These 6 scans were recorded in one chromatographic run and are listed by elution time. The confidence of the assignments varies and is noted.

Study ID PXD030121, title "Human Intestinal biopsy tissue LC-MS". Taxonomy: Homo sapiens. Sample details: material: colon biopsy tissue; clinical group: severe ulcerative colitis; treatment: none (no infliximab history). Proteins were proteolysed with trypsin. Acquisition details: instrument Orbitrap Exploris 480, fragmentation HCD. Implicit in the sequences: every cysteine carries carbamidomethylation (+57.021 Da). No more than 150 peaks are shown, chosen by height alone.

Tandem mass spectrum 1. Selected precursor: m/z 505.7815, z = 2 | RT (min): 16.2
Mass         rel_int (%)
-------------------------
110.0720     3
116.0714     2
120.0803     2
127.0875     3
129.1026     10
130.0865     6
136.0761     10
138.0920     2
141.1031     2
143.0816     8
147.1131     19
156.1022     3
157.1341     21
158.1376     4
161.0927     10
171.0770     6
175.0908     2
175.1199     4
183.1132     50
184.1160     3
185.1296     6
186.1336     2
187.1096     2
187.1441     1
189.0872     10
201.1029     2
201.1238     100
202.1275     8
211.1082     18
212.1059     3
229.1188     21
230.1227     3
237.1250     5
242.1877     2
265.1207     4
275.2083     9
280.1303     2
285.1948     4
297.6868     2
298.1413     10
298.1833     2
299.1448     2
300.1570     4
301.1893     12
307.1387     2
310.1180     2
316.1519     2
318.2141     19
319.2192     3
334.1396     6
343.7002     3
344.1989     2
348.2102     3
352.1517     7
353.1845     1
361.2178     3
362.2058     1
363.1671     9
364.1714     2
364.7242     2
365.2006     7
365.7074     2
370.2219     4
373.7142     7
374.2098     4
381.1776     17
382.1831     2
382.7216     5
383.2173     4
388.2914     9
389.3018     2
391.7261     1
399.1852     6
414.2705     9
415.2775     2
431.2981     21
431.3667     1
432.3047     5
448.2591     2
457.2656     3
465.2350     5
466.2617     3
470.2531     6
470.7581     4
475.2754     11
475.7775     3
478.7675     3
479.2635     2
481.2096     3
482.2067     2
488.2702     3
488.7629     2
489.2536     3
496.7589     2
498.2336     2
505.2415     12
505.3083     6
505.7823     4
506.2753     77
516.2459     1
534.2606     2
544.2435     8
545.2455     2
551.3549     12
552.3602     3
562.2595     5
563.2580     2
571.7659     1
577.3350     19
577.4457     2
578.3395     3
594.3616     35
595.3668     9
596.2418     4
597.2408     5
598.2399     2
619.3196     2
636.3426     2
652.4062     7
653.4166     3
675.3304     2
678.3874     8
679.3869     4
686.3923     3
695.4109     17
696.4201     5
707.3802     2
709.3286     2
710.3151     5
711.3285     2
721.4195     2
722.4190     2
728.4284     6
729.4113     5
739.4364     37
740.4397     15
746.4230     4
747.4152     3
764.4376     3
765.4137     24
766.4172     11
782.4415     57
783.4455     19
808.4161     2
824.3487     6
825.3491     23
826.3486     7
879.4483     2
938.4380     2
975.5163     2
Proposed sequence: EVSTYIK(carb)K, probable, 90%
Molecular formula: C45H75N11O15 | Matched intensity: 50%
Fragment ions:
147.1131	y1
318.2141	y2
431.2981	y3
594.3616	y4
297.6868	y4(2+)
695.4109	y5
348.2102	y5(2+)
782.4415	y6
391.7261	y6(2+)
229.1188	b2
316.1519	b3
129.1026	y1-H2O
130.0865	y1-NH3
301.1893	y2-NH3
414.2705	y3-NH3
577.3350	y4-NH3
678.3874	y5-NH3
764.4376	y6-H2O
765.4137	y6-NH3
382.7216	y6-H2O(2+)
211.1082	b2-H2O
298.1413	b3-H2O
399.1852	b4-H2O
675.3304	b6-H2O
201.1238	a2
505.7823	parent(2+)
161.0927	ST-CO internal
171.0770	ST-H2O internal
187.1096	VS internal
189.0872	ST internal
237.1250	TY-CO internal
265.1207	TY internal
285.1948	IK(carb) internal
334.1396	STY-H2O internal
352.1517	STY internal
448.2591	YIK(carb) internal
465.2350	STYI internal
136.0761	Y immonium
202.1275	a2+i
230.1227	b2+i
299.1448	b3-H2O+i
319.2192	y2+i
415.2775	y3-NH3+i
432.3047	y3+i
578.3395	y4-NH3+i
595.3668	y4+i
679.3869	y5-NH3+i
696.4201	y5+i
766.4172	y6-NH3+i
783.4455	y6+i

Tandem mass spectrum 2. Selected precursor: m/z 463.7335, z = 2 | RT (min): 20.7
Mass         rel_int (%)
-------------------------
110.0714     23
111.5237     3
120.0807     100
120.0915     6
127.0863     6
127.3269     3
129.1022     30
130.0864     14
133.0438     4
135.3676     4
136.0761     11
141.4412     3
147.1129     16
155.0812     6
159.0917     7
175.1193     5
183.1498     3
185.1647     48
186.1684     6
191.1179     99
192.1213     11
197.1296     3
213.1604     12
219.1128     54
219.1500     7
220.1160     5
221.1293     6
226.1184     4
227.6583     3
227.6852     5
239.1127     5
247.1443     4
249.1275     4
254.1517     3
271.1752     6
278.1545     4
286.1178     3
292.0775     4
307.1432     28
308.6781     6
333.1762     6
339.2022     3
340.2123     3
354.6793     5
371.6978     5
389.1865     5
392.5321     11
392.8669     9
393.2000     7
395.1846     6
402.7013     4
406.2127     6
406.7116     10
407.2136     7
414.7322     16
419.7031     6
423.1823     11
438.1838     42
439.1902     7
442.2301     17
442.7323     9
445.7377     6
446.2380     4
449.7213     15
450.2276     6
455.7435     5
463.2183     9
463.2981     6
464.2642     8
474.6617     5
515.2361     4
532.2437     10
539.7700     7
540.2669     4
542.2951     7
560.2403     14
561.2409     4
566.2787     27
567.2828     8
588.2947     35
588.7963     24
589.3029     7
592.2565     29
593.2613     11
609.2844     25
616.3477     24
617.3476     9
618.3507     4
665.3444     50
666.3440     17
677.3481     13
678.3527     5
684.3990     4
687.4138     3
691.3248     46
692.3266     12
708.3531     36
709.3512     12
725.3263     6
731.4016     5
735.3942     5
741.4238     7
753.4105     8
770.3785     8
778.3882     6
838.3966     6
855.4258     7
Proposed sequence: AFVK(carb)MCK, probable, 90%
Molecular formula: C40H67N11O10S2 | Matched intensity: 47%
Fragment ions:
147.1129	y1
307.1432	y2
438.1838	y3
609.2844	y4
708.3531	y5
354.6793	y5(2+)
855.4258	y6
219.1128	b2
129.1022	y1-H2O
130.0864	y1-NH3
592.2565	y4-NH3
691.3248	y5-NH3
838.3966	y6-NH3
419.7031	y6-NH3(2+)
191.1179	a2
219.1500	FV-CO internal
247.1443	FV internal
271.1752	VK(carb) internal
292.0775	MC internal
120.0807	F immonium
133.0438	C(cam) immonium
192.1213	a2+i
220.1160	b2+i
439.1902	y3+i
593.2613	y4-NH3+i
692.3266	y5-NH3+i
709.3512	y5+i

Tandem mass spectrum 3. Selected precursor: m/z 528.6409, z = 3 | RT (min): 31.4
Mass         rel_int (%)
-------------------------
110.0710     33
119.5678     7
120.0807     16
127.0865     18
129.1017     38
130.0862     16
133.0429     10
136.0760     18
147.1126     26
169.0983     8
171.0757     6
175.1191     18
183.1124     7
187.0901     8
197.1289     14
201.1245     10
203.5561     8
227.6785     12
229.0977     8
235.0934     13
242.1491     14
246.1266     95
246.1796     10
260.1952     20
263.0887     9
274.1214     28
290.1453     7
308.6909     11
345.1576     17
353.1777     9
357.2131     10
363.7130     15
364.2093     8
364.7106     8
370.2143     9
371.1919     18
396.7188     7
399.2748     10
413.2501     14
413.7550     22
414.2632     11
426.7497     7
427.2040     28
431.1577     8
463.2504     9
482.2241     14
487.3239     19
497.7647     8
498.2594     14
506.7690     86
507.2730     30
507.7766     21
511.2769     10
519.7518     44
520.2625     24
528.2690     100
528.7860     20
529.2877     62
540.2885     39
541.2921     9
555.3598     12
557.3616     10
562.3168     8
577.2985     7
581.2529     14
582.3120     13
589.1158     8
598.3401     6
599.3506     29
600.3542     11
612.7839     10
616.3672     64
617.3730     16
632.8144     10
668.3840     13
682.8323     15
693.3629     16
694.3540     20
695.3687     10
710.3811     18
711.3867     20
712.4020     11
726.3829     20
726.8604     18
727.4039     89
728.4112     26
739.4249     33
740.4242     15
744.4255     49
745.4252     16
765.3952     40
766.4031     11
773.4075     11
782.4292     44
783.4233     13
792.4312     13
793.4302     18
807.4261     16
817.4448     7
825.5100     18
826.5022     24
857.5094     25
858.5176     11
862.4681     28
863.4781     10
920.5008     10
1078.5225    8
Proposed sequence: K(carb)KVEAQLQELQVK, possible, 50%; or KK(carb)VEAQLQELQVK, unlikely, 35%
Fragment ions (first sequence):
147.1126	y1
246.1796	y2
487.3239	y4
616.3672	y5
308.6909	y5(2+)
744.4255	y6
857.5094	y7
399.2748	b3
599.3506	b5
727.4039	b6
364.2093	b6(2+)
129.1017	y1-H2O
130.0862	y1-NH3
357.2131	y3-NH3
363.7130	y6-H2O(2+)
710.3811	b6-NH3
371.1919	LQE internal
600.3542	b5+i
617.3730	y5+i
728.4112	b6+i
745.4252	y6+i
858.5176	y7+i

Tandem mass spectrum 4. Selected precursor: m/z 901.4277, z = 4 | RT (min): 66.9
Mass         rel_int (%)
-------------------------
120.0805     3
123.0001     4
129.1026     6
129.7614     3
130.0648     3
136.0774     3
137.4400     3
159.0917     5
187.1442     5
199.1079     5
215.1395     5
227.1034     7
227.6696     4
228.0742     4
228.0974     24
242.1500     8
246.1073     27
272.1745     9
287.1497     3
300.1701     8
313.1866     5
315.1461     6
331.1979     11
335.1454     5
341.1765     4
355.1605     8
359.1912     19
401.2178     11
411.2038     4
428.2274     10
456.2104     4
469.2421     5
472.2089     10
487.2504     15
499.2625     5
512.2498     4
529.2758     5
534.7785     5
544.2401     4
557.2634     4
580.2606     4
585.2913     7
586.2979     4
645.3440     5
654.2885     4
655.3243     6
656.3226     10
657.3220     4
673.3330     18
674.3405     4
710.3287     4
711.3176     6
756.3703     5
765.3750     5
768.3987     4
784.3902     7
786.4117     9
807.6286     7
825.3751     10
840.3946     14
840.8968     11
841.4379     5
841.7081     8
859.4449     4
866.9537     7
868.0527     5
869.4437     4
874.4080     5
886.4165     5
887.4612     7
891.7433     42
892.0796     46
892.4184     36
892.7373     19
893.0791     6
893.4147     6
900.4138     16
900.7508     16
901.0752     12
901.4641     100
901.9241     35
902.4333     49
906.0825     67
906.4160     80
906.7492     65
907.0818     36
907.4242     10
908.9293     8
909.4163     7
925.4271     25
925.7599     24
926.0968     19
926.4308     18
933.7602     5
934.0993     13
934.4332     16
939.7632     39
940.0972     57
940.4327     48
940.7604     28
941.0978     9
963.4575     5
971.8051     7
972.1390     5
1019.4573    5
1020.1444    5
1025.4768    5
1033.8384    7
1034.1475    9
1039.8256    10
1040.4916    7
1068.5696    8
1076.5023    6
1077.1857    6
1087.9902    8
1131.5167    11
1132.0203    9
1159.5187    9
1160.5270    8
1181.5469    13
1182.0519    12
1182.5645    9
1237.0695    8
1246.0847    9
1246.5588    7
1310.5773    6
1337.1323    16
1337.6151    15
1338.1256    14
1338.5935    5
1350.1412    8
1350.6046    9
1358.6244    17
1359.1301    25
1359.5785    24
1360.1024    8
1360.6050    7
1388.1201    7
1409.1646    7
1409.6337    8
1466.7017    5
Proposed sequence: SSALQWLTPEQTSGK(carb)EHPYLFSQCQAIHCR, likely, 75%
Fragment ions:
335.1454	y2
472.2089	y3
585.2913	y4
656.3226	y5
784.3902	y6
1159.5187	y9
580.2606	y9(2+)
710.3287	y11(2+)
840.3946	y13(2+)
908.9293	y14(2+)
1181.5469	y19(2+)
1358.6244	y22(2+)
906.0825	y22(3+)
1409.1646	y23(2+)
939.7632	y23(3+)
246.1073	b3
359.1912	b4
487.2504	b5
673.3330	b6
786.4117	b7
887.4612	b8
1237.0695	y20-NH3(2+)
228.0974	b3-H2O
341.1765	b4-H2O
469.2421	b5-H2O
655.3243	b6-H2O
768.3987	b7-H2O
869.4437	b8-H2O
331.1979	a4
187.1442	LT-CO internal
199.1079	TP internal
215.1395	LT internal
227.1034	PE internal
242.1500	LQ internal
272.1745	WL-CO internal
287.1497	QW-CO internal
300.1701	WL internal
313.1866	ALQ internal
315.1461	QW internal
355.1605	PEQ internal
401.2178	WLT internal
428.2274	LQW internal
456.2104	TPEQ internal
499.2625	ALQW internal
529.2758	QWLT internal
120.0805	F immonium
136.0774	Y immonium
159.0917	W immonium
586.2979	y4+i
657.3220	y5+i
674.3405	b6+i
840.8968	y13(2+)+i
906.4160	y22(3+)+i
906.7492	y22(3+)+2i
907.0818	y22(3+)+3i
940.0972	y23(3+)+i
940.4327	y23(3+)+2i
940.7604	y23(3+)+3i
1160.5270	y9+i
1182.0519	y19(2+)+i
1359.1301	y22(2+)+i

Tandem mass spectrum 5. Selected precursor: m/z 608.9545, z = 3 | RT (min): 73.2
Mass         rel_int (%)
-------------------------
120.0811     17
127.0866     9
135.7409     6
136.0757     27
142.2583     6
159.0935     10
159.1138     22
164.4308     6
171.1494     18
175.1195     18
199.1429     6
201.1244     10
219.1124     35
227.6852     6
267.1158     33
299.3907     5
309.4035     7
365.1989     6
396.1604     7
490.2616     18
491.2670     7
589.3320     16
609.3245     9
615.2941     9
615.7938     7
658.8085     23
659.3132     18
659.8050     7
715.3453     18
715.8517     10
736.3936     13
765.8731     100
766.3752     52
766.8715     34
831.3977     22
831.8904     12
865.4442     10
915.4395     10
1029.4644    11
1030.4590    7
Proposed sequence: YMTISGFQIEETIDR plus a sodium ion in place of a proton (+21.982 Da), site not determined, possible, 40%
Fragment ions:
175.1195	y1
615.2941	y10(2+)
658.8085	y11(2+)
715.3453	y12(2+)
765.8731	y13(2+)
831.3977	y14(2+)
396.1604	b3
267.1158	a2
201.1244	IS internal
120.0811	F immonium
136.0757	Y immonium
615.7938	y10(2+)+i
659.3132	y11(2+)+i
715.8517	y12(2+)+i
766.3752	y13(2+)+i
766.8715	y13(2+)+2i

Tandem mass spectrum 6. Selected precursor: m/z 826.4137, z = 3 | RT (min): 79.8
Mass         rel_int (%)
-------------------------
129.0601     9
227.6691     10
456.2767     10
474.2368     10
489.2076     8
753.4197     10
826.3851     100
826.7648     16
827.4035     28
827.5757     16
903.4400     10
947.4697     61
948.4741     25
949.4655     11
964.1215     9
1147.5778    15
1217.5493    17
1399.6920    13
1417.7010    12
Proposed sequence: RWLPAEYEDGLSLPFGWTPSR, probable, 90%
Molecular formula: C116H165N29O32 | Matched intensity: 35% | Termini: one end was not made by the enzyme
Fragment ions:
947.4697	y8
474.2368	y8(2+)
1147.5778	y10
456.2767	b3
1217.5493	b10
948.4741	y8+i